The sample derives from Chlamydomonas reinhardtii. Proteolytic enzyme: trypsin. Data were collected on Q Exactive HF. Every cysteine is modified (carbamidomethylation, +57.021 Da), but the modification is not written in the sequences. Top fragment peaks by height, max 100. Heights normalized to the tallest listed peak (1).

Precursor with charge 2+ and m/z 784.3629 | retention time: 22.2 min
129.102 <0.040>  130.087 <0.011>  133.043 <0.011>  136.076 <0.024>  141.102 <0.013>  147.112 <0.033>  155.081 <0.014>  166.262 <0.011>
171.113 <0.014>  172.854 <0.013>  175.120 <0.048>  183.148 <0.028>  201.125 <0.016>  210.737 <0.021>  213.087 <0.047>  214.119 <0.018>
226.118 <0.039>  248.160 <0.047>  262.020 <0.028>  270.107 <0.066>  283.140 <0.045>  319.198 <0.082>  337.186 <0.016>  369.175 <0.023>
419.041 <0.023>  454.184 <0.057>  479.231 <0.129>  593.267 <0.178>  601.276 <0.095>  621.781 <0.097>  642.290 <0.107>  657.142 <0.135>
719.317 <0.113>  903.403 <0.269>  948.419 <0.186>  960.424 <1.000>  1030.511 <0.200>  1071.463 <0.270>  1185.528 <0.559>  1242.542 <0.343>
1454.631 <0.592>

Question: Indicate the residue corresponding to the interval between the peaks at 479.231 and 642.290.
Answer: The interval measures 163.059 and matches tyrosine (Y), residue mass 163.063.

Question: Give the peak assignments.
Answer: 147.112 y(1) +K, 248.160 y(2) +T, 319.198 y(3) +A, 479.231 y(4) +C, 642.290 y(5) +Y, 903.403 y(8) +GGF, 960.424 y(9) +G, 1185.528 y(11) +PQ, 593.267 y(11)++, 1242.542 y(12) +G, 621.781 y(12)++, 1454.631 y(14) +PD, 129.102 y(1)-H2O, 130.087 y(1)-NH3, 1071.463 y(10)-NH3, 183.148 a(2), 155.081 internal GP, 213.087 internal PD, 226.118 internal PQ, 270.107 internal PDG, 283.140 internal GPQ, 133.043 immonium C(cam), 136.076 immonium Y

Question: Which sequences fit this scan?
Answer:
#1 IPDGPQGGGFYCATK (high)

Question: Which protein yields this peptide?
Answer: Guanylate kinase 1 (CHLRE_09g394102v5, A0A2K3DEF1), residues 488 to 502.

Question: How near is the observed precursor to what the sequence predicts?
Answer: The m/z calculates to 784.3641, so the error is -1.5 ppm.

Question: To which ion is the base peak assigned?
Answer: At m/z 960.424 the ion is y(9), which denotes the last 9 residues (GGGFYCATK), charge 1+.